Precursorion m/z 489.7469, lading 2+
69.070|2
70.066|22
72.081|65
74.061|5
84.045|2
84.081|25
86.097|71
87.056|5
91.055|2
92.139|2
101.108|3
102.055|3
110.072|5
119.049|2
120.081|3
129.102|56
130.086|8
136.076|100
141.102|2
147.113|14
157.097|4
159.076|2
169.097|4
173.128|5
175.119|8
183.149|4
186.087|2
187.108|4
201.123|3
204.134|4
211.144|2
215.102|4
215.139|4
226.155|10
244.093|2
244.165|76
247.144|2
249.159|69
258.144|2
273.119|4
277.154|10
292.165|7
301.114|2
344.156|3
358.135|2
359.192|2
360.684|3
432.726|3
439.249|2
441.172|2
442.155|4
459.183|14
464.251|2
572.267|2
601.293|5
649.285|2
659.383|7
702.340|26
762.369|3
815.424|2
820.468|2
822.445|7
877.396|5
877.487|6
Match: YITGNADPK (0.99)
PTMs: none
Chemical formula: C43H67N11O15
From protein: Uronate isomerase (uxaC, L7VQK5)
Residues: 74-82
Taxon: Thermoclostridium stercorarium
Precursor neutral mass: 977.479 Da
Fragment assignments: 147.113 is y(1) +K, 244.165 is y(2) +P, 359.192 is y(3) +D, 601.293 is y(6) +GNA, 702.340 is y(7) +T, 815.424 is y(8) +I, 277.154 is b(2) +YI, 129.102 is y(1)-H2O, 130.086 is y(1)-NH3, 226.155 is y(2)-H2O, 249.159 is a(2), 159.076 is internal-TG, 186.087 is internal-NA, 215.139 is internal-IT, 273.119 is internal-TGN, 301.114 is internal-NAD, 344.156 is internal-TGNA, 358.135 is internal-GNAD, 70.066 is imm P, 74.061 is imm T, 84.081 is imm K-NH3, 86.097 is imm L/I, 87.056 is imm N, 101.108 is imm K, 136.076 is imm Y

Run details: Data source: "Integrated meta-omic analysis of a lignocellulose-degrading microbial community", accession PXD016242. Experimental condition: organism: SEM1b microbial consortium (Ruminiclostridium thermocellum, Coprothermobacter proteolyticus, Methanothermobacter thermautotrophicus and others); material: cells from culture; medium: spruce cellulose medium; time: 23 h. The protease used was trypsin. The instrument was Q Exactive, and the fragmentation method was HCD.